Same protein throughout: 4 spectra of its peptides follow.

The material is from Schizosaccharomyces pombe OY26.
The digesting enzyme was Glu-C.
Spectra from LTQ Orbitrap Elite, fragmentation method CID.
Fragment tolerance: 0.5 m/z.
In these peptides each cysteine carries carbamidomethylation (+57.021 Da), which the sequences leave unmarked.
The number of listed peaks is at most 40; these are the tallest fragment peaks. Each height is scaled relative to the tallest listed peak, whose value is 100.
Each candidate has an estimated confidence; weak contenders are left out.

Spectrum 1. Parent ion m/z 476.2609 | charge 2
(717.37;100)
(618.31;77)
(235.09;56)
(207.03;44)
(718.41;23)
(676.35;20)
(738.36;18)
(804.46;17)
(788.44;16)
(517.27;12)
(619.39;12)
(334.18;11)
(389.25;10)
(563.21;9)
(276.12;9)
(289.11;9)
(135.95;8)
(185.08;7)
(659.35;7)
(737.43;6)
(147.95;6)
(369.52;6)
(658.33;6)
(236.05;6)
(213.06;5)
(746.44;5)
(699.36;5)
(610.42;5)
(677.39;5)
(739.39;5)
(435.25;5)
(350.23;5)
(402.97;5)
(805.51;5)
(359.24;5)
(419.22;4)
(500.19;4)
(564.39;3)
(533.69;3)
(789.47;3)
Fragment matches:
147.95 y1 +E
276.12 y2 +K
389.25 y3 +L
517.27 y4 +Q
618.31 y5 +T
717.37 y6 +V
359.24 y6^2+
788.44 y7 +A
235.09 b2 +YA
334.18 b3 +V
435.25 b4 +T
563.21 b5 +Q
676.35 b6 +L
804.46 b7 +K
500.19 y4-17
699.36 y6-18
350.23 y6-18^2+
658.33 b6-18
659.35 b6-17
207.03 a2
564.39 b5 isotope
619.39 y5 isotope
677.39 b6 isotope
718.41 y6 isotope
789.47 y7 isotope
805.51 b7 isotope
Peptide matches:
* YAVTQLKE (99%)

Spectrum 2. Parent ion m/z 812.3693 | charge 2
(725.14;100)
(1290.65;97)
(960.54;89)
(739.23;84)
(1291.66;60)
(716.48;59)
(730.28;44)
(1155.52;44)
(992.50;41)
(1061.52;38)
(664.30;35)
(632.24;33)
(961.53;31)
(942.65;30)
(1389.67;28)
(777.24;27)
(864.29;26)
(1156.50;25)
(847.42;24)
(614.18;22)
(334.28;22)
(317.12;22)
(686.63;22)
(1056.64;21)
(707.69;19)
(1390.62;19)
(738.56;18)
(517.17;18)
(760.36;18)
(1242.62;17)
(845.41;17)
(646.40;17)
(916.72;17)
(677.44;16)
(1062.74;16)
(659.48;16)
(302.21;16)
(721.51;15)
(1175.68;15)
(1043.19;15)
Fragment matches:
334.28 y2 +WE
664.30 y5 +TND
777.24 y6 +L
864.29 y7 +S
992.50 y8 +K
1155.52 y9 +Y
1389.67 y11 +SF
632.24 b5
760.36 b6 +K
847.42 b7 +S
960.54 b8 +L
1061.52 b9 +T
1175.68 b10 +N
1290.65 b11 +D
317.12 y2-17
614.18 b5-18
961.53 b8 isotope
1156.50 y9 isotope
1291.66 b11 isotope
1390.62 y11 isotope
Peptide matches:
* YASFYKSLTNDWE (99%)

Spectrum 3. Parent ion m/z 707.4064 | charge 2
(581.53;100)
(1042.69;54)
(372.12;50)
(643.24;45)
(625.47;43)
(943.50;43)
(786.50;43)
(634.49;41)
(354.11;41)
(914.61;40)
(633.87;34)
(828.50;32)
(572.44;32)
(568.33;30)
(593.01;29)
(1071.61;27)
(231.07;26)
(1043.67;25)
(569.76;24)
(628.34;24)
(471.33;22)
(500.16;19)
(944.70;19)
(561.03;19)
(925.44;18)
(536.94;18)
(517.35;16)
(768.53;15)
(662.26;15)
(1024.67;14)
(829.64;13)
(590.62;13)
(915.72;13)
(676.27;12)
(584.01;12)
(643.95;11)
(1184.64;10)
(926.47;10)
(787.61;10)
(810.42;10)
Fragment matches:
372.12 y3 +HSE
500.16 y4 +K
628.34 y5 +K
828.50 y7 +TV
943.50 y8 +D
1071.61 y9 +K
1184.64 y10 +I
593.01 y10^2+
643.24 y11^2+ +T
471.33 b4
786.50 b7 +DTV
914.61 b8 +K
1042.69 b9 +K
590.62 b10^2+ +H
633.87 b11^2+ +S
354.11 y3-18
810.42 y7-18
925.44 y8-18
584.01 y10-18^2+
568.33 b5-18
768.53 b7-18
1024.67 b9-18
787.61 b7 isotope
829.64 y7 isotope
915.72 b8 isotope
1043.67 b9 isotope
Peptide matches:
* KTIKDTVKKHSE (99%)

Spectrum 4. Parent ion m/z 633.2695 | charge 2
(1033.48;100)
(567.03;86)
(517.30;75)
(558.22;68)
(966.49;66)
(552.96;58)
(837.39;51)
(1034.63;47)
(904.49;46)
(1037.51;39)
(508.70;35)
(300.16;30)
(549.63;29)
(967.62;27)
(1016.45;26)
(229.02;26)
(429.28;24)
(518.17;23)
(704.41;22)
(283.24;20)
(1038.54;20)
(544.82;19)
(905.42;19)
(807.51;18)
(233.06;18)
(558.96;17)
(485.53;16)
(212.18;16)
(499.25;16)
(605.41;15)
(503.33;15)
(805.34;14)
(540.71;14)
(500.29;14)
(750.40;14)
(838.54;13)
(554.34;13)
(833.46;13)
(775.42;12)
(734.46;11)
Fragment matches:
233.06 y2 +VD
750.40 y6
837.39 y7 +S
966.49 y8 +E
1037.51 y9 +A
229.02 b2 +NN
300.16 b3 +A
429.28 b4 +E
775.42 b7 +SKM
904.49 b8 +E
1033.48 b9 +E
517.30 b9^2+
567.03 b10^2+ +V
212.18 b2-17
283.24 b3-17
499.25 b5-17
1016.45 b9-17
838.54 y7 isotope
905.42 b8 isotope
967.62 y8 isotope
1034.63 b9 isotope
1038.54 y9 isotope
Peptide matches:
* NNAESKMEEVD (99%)

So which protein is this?
Heat shock protein 90 homolog (swo1, P41887).

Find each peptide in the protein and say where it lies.
KTIKDTVKKHSE (189-200), YASFYKSLTNDWE (284-296), YAVTQLKE (503-510), NNAESKMEEVD (694-704).

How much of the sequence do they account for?
The peptides include 44 of the 704 residues of the protein (6%).